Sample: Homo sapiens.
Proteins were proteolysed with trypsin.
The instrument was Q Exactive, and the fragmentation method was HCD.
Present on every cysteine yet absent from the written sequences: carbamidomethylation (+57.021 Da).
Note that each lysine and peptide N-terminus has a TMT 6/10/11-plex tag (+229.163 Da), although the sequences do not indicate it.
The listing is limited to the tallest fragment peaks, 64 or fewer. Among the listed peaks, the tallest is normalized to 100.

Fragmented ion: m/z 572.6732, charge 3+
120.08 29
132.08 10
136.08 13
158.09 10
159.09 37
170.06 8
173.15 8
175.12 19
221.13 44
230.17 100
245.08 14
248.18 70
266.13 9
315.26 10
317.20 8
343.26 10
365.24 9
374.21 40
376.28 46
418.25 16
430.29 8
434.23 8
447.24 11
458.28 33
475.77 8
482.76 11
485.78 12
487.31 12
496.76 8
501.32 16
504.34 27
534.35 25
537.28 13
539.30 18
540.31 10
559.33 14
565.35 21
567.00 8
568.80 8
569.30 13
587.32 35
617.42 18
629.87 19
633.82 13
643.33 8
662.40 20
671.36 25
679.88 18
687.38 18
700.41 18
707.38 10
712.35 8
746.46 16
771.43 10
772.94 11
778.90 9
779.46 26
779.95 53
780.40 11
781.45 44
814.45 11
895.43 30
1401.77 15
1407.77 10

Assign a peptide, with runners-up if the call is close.
* IDELNRELQK, probability 0.99

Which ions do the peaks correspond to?
cleaved tag at 230.17 | y(1) at 376.28 | b(3) at 587.32 | b(2) at 458.28 | y(2) at 504.34 | y(7)++ at 565.35 | y(8)++ at 629.87 | y(3) at 617.42 | y(9)++ at 687.38 | b(4) at 700.41 | y(4) at 746.46 | a(3) at 559.33 | y(2)-NH3 at 487.31 | b(6)++ at 485.78 | b(5) at 814.45 | a(1) at 315.26 | b(1) at 343.26 | a(2) at 430.29 | p-NH3+++ at 567.00

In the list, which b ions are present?
b1, b2, b3, b4, b5 and b6.

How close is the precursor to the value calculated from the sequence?
The error is -0.3 ppm, given a calculated m/z of 572.6734.

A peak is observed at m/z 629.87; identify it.
At m/z 629.87 the ion is y(8)++, which denotes the last 8 residues (ELNRELQK), charge 2+.